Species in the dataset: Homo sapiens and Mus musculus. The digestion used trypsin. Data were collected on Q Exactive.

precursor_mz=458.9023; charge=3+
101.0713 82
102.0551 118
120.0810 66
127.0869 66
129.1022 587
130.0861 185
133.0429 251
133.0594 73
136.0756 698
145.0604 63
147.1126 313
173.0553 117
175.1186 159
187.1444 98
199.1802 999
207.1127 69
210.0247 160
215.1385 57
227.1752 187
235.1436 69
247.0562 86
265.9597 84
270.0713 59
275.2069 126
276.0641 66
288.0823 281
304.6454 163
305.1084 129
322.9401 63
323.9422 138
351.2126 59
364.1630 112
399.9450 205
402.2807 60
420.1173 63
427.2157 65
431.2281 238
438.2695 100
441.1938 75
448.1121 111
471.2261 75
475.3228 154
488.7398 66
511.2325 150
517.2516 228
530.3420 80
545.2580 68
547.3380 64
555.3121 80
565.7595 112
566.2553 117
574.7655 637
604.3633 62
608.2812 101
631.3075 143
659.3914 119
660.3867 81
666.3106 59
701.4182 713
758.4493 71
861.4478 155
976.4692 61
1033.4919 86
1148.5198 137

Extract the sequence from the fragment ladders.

The precursor at m/z 458.9023 with charge 3+ has a neutral mass of 1373.685 Da.

Here is the y series, read from the C-terminus and starting from water plus a proton (19.018):
y1 147.1126: +128.0948 = K
y2 275.2069: +128.0943 = K
y4 475.3228: +200.1159 = tentatively L/I + S, or T + V, order unknown
y5 604.3633: +129.0405 = E
y6 701.4182: +97.0549 = P
y7 861.4478: +160.0296 = C(+57.02)
y8 976.4692: +115.0214 = D
y9 1033.4919: +57.0227 = G
y10 1148.5198: +115.0279 = a gap consistent with D
Going from the last y ion to the whole peptide (MH+): 226.17 = a gap consistent with L/I + L/I

Putting the steps together: [gap 226.17][gap 115.0279]GDC(cam)PE[gap 200.1159]KK. This is not a full sequence.

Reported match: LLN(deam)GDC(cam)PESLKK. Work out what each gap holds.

226.17 Da is LL, whose residues add up to 226.168.
115.0279 Da is N(deam), whose residues add up to 115.027.
200.1159 Da is SL, whose residues add up to 200.116.
Peptide mass: 1373.686 Da (calculated).

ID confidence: 0.99
Identified fragments: y1 at 147.1126, y2 at 275.2069, y4 at 475.3228, y5 at 604.3633, y6 at 701.4182, y6(2+) at 351.2126, y7 at 861.4478, y7(2+) at 431.2281, y8 at 976.4692, y8(2+) at 488.7398, y9 at 1033.4919, y9(2+) at 517.2516, y10 at 1148.5198, y10(2+) at 574.7655, y11(2+) at 631.3075, b2 at 227.1752, y1-H2O at 129.1022, y1-NH3 at 130.0861, y10-H2O(2+) at 565.7595, y10-NH3(2+) at 566.2553, a2 at 199.1802, int. N(deam)G-CO at 145.0604, int. N(deam)G at 173.0553, int. DC(cam) at 276.0641, int. N(deam)GD at 288.0823, int. PESL at 427.2157, int. N(deam)GDC(cam) at 448.1121, int. PESLK at 555.3121, E immonium at 102.0551, C(cam) immonium at 133.0429